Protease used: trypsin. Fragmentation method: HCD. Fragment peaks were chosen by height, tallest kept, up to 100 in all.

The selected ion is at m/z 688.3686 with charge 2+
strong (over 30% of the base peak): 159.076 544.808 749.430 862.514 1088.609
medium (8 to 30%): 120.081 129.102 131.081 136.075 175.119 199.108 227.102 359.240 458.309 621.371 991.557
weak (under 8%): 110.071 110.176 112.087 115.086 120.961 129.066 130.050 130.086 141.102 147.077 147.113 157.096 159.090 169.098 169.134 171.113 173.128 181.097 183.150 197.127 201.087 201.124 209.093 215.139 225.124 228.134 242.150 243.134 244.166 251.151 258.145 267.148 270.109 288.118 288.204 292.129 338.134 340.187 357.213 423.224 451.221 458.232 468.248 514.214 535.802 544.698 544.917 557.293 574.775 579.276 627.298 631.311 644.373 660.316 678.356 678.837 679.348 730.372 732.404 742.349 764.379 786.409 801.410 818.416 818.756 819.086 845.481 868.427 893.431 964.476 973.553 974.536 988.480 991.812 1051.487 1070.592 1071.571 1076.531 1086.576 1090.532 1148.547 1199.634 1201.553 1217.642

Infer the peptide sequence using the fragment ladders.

Precursor m/z 688.3686 at 2+ works out to 1374.723 Da neutral mass.

Reading the y ions from the C-terminus, with water plus a proton (19.018) as the start:
y1 175.119: +156.101 = R
y2 288.204: +113.085 = L/I
y3 359.240: +71.036 = A
y4 458.309: +99.069 = V
y5 621.371: +163.062 = Y
y6 749.430: +128.059 = Q
y7 862.514: +113.084 = L/I
y8 991.557: +129.043 = E
y9 1088.609: +97.052 = P
y10 1217.642: +129.033 = E
Last y -> MH+ (whole peptide): 158.09 = a gap consistent with A + S, or G + T

b series, reading in from the N-terminus, initial value a proton (1.007):
b2 159.076: +158.069 = a gap consistent with A + S, or G + T
b3 288.118: +129.042 = E
b5 514.214: +226.096 = a gap consistent with E + P
b6 627.298: +113.084 = L/I

Reading, N- to C-terminus: [gap 158.069]EPELQYVALR (unresolved stretches are given as masses). Mass does not tell L from I, so L stands for either.

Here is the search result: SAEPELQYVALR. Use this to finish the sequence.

The gap of 158.069 is SA, calculated 158.069.
Whole peptide: calculated 1374.714 Da, measured 1374.723.

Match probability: 0.90
Ion assignments: Imm-R-NH3 (112.087); a2 (131.081); Imm-Y (136.075); b2 (159.076); int(VA) (171.113); y1 (175.119); int(EP-CO) (199.108); int(AE) (201.087); int(EP-H2O) (209.093); int(EL-CO) (215.139); int(EL-H2O) (225.124); int(EP) (227.102); int(LQ) (242.150); int(EL) (243.134); b3-H2O (270.109); b3 (288.118); y2 (288.204); int(QY) (292.129); int(PEL) (340.187); y3 (359.240); y4 (458.309); int(PELQ) (468.248); b5 (514.214); y9-H2O²⁺ (535.802); y9²⁺ (544.808); y5 (621.371); b6 (627.298); int(PELQY) (631.311); int(PELQYV) (730.372); y6-NH3 (732.404); y6 (749.430); y7-NH3 (845.481); y7 (862.514); y8-H2O (973.553); y8-NH3 (974.536); y8 (991.557); y9-H2O (1070.592); y9 (1088.609); y10-H2O (1199.634); y10 (1217.642)